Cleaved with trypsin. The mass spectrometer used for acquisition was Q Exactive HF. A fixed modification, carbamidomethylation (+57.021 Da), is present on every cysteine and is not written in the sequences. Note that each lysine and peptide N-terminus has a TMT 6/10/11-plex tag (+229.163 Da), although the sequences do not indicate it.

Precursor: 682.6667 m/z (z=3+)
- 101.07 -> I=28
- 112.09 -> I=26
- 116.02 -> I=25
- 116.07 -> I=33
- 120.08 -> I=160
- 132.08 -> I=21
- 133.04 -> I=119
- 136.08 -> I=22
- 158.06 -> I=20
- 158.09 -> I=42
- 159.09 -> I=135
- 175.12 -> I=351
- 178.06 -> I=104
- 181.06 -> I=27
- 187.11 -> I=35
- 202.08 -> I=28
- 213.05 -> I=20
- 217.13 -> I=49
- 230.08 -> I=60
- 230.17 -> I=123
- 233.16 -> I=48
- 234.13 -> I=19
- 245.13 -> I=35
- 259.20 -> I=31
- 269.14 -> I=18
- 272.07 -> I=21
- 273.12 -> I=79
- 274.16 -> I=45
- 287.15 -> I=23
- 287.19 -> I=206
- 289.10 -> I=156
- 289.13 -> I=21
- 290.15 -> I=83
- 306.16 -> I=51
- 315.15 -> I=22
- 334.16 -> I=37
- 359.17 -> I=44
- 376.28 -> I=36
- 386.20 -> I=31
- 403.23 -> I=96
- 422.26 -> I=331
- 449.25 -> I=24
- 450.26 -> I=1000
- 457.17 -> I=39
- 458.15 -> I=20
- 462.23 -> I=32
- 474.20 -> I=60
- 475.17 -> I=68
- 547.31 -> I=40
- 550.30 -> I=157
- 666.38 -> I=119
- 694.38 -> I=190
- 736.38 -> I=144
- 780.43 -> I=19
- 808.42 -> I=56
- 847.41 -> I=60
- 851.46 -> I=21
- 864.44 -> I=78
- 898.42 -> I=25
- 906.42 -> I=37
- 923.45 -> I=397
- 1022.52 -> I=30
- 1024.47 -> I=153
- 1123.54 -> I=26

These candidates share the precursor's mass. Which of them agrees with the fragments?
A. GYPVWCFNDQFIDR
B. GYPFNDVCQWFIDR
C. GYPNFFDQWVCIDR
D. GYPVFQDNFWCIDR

Final answer: B, GYPFNDVCQWFIDR.

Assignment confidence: secure, 99%
Identified fragments: 175.12: y1 | 290.15: y2 | 403.23: y3 | 550.30: y4 | 736.38: y5 | 864.44: y6 | 1024.47: y7 | 1123.54: y8 | 287.19: b1 | 450.26: b2 | 547.31: b3 | 694.38: b4 | 808.42: b5 | 923.45: b6 | 1022.52: b7 | 158.09: y1-NH3 | 273.12: y2-NH3 | 386.20: y3-NH3 | 847.41: y6-NH3 | 906.42: b6-NH3 | 259.20: a1 | 422.26: a2 | 666.38: a4 | 780.43: a5 | 202.08: int ND-CO | 217.13: int PF-CO | 230.08: int ND | 245.13: int PF | 287.15: int QW-CO | 289.10: int CQ | 306.16: int WF-CO | 315.15: int QW | 334.16: int WF | 359.17: int PFN | 474.20: int PFND | 475.17: int CQW | 101.07: imm Q | 112.09: imm R-NH3 | 120.08: imm F | 133.04: imm C(cam) | 136.08: imm Y | 159.09: imm W | 230.17: whole tag